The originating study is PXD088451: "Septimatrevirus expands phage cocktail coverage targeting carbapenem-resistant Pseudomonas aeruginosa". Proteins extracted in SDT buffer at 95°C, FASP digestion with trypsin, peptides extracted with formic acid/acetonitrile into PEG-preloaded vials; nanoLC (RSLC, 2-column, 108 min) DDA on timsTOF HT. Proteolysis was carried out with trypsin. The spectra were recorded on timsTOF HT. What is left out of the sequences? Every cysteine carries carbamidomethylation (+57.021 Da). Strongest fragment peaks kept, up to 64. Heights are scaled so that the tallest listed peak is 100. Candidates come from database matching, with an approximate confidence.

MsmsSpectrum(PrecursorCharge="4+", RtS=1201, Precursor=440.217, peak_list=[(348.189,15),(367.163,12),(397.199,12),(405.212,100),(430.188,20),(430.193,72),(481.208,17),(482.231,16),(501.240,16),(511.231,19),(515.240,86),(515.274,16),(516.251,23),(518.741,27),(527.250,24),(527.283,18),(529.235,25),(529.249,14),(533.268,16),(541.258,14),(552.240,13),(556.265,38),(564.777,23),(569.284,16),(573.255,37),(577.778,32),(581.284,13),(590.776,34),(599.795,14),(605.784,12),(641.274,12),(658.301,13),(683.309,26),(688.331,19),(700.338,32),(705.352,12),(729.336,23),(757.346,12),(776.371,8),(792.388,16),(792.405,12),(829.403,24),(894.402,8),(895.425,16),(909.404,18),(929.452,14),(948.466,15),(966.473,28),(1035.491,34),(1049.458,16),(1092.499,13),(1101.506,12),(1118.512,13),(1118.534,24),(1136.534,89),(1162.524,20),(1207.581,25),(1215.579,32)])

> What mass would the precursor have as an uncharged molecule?
1756.839 Da, i.e. (m/z − 1.00728) × 4.

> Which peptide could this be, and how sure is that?
AKDDISQAHSTAQGSNK (high)

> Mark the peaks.
y(4) at 405.212; b(11)-H2O at 1136.534; b(4) at 430.193; y(11)-NH3²⁺ at 556.265; b(10)-H2O at 1035.491; b(11)²⁺ at 577.778; y(12) at 1215.579; b(9) at 966.473; b(10)-NH3²⁺ at 518.741; b(12)-H2O at 1207.581; b(10)²⁺ at 527.250; b(8) at 829.403; y(11)²⁺ at 564.777; y(5)-NH3 at 516.251; y(7)-NH3 at 688.331; y(5) at 533.268; y(8) at 792.388; y(3) at 348.189; b(9)-H2O at 948.466; y(9) at 929.452; y(7) at 705.352